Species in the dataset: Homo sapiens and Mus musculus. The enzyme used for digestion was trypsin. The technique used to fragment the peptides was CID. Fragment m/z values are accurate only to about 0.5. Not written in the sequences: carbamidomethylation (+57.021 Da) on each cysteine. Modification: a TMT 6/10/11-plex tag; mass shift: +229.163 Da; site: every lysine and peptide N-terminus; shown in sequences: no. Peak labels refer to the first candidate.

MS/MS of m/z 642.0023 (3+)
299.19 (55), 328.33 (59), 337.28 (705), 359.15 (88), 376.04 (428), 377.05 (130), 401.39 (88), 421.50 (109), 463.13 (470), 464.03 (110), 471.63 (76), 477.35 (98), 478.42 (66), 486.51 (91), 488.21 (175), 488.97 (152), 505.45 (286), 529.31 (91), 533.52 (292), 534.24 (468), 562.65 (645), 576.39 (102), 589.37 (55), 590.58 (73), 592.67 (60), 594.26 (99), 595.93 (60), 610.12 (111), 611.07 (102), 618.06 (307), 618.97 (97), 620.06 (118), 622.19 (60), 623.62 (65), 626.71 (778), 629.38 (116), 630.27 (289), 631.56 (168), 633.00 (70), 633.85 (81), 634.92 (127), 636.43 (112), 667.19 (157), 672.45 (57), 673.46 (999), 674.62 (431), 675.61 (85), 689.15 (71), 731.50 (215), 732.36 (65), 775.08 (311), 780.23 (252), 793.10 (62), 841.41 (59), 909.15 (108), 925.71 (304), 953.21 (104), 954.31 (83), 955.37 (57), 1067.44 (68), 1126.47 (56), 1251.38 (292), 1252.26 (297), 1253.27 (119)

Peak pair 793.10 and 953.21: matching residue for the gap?
The residue mass of cysteine (C) with carbamidomethylation is 160.03, which matches the gap of 160.11.

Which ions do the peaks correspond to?
y4 = 673.46, b9(2+) = 626.71, y4(2+) = 337.28, b8(2+) = 562.65, y2 = 463.13, b7(2+) = 534.24, y1 = 376.04, b12(2+) = 775.08, b9 = 1251.38, y1+i = 377.05, y2+i = 464.03, b6 = 953.21, y3 = 576.39, b6(2+) or y7-18(2+) = 477.35, y7(2+) = 486.51, y1-17 = 359.15, y5(2+) = 401.39, b5 = 793.10, y6-17 = 841.41

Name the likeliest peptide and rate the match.
#1 DTSMECLGQPLSK, confident